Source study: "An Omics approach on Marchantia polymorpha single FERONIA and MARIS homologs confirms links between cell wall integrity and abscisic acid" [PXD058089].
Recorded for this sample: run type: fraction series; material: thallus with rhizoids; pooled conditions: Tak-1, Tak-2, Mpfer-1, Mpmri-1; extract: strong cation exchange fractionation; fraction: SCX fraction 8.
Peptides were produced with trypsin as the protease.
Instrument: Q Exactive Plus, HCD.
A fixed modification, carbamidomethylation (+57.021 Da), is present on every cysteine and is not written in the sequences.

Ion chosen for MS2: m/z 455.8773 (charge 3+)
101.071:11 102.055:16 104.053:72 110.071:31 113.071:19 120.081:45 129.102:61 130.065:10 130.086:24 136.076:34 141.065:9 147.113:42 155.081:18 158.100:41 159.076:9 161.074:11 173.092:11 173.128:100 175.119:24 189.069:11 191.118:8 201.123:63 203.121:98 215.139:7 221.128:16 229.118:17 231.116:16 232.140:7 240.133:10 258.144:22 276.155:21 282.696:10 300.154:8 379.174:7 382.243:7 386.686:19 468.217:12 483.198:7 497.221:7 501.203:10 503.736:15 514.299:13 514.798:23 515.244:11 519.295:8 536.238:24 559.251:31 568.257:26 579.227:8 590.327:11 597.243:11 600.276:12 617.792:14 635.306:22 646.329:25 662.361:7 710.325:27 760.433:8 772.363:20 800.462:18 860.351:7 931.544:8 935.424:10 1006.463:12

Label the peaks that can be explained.
m/z 147.113: y1 +K
m/z 276.155: y2 +E
m/z 536.238: y4 +ME
m/z 635.306: y5 +V
m/z 772.363: y6 +H
m/z 386.686: y6++
m/z 935.424: y7 +Y
m/z 468.217: y7++
m/z 1006.463: y8 +A
m/z 503.736: y8++
m/z 568.257: y9++ +E
m/z 379.174: y9+++
m/z 617.792: y10++ +V
m/z 231.116: b2 +MV
m/z 129.102: y1-H2O
m/z 130.086: y1-NH3
m/z 258.144: y2-H2O
m/z 559.251: y9-H2O++
m/z 203.121: a2
m/z 201.123: internal-VE-CO
m/z 229.118: internal-VE
m/z 300.154: internal-VEA
m/z 102.055: E immonium
m/z 104.053: M immonium
m/z 110.071: H immonium
m/z 136.076: Y immonium

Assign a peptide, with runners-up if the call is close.
MVEAYHVMEEK (99%)